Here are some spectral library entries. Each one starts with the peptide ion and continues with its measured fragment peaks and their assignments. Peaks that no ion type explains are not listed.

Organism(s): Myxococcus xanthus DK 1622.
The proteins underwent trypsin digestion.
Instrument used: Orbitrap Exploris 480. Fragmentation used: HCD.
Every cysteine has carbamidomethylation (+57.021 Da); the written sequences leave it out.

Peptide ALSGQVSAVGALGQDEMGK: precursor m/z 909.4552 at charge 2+
255.109	3	internal SGQ-H2O
272.161	6	b3
273.119	18	internal SGQ
311.173	3	b4-H2O
335.174	8	y3
370.210	4	internal ALGQ
372.189	7	internal SGQV
386.205	6	internal LSGQ
439.228	5	b5-H2O
457.239	16	b5
464.218	5	y4
528.314	6	a6
538.299	6	b6-H2O
539.285	4	b6-NH3
556.308	17	b6
579.244	12	y5
643.337	6	b7
690.278	2	y6-NH3
696.364	9	b8-H2O
707.305	5	y6
714.375	10	b8
764.324	39	y7
795.435	4	b9-H2O
813.454	10	b9
870.467	4	b10
877.405	24	y8
900.456	7	prec-H2O^2
941.505	4	b11
948.442	17	y9
1005.467	100	y10
1054.585	4	b12
1104.534	43	y11
1175.572	32	y12
1244.603	4	y13-H2O
1245.588	2	y13-NH3
1262.604	93	y13
1361.673	33	y14
1546.748	4	y16
Probability: 99%